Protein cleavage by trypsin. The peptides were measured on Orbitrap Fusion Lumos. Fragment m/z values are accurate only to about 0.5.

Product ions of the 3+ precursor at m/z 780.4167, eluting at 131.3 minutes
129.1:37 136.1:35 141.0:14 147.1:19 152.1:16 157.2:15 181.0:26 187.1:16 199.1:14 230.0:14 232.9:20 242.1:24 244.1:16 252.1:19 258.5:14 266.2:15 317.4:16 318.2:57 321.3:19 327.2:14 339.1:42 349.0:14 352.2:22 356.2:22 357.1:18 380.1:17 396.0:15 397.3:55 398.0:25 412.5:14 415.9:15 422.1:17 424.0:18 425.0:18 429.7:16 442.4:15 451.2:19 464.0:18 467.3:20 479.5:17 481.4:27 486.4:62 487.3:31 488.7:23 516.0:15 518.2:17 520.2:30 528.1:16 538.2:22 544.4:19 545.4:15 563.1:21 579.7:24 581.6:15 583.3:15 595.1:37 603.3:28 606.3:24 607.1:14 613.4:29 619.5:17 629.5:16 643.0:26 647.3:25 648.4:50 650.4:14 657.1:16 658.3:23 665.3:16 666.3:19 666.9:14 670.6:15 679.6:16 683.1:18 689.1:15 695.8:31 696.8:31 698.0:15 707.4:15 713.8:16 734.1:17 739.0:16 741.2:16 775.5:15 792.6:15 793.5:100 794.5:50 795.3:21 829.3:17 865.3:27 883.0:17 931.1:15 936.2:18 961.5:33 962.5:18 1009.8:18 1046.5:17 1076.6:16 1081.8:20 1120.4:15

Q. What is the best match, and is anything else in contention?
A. ENLQQSLYSSIDPAPPLPLEK
Estimated probability: 99%

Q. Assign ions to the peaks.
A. 793.5 y7, 486.4 y4, 397.3 y7 2+, 794.5 y7 M+1, 129.1 y1-H2O, 136.1 imm Y, 961.5 y9, 613.4 b5, 467.3 b4-H2O, 147.1 y1, 962.5 y9 M+1, 1046.5 b9-NH3, 1076.6 y10, 244.1 b2, 775.5 y7-H2O

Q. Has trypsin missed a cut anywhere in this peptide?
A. No missed cleavages.

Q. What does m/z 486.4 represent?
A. m/z 486.4: y4, the last 4 residues (PLEK), charge 1+.

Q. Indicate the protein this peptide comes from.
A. Deoxyhypusine hydroxylase (LIA1, P47120), residues 164 to 184.